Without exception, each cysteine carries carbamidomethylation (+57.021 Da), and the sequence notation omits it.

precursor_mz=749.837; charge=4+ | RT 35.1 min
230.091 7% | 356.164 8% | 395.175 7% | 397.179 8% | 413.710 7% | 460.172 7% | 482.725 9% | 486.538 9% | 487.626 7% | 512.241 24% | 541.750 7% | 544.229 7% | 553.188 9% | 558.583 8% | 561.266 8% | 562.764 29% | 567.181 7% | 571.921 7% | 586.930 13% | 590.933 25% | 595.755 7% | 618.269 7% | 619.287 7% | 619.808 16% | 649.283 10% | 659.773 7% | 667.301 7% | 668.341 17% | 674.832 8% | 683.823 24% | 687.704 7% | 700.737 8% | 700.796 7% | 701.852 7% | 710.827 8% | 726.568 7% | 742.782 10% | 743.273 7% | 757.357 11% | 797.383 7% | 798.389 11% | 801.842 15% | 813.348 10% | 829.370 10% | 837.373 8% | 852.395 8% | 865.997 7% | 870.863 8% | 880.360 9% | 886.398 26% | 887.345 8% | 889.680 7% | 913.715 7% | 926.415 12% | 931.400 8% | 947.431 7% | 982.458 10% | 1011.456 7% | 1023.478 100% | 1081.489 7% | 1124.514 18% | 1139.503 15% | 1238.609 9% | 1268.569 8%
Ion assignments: y8^2 at 512.241; y13^3 at 558.583; y9^2 at 562.764; y14^3 at 590.933; y5 at 668.341; y11-H2O^2 at 674.832; y11^2 at 683.823; y12^2 at 757.357; y6 at 797.383; y13^2 at 837.373; b16^2 at 880.360; y7 at 926.415; y8 at 1023.478; y9 at 1124.514; b11 at 1139.503
Proposed sequence: GTGPTCSHVIESPCFELTPEEQHVER, probability 0.90
Mods: only the fixed ones
Calculated mass: 2995.3440 Da
Bonds covered: 11 of 25
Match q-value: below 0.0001
Neutral mass: 2995.319 Da

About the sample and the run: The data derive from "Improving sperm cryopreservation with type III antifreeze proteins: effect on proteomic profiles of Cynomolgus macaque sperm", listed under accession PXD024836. Conditions of this sample: organism: Macaca fascicularis; material: sperm. The peptides result from digestion with trypsin. Instrument used: timsTOF Pro.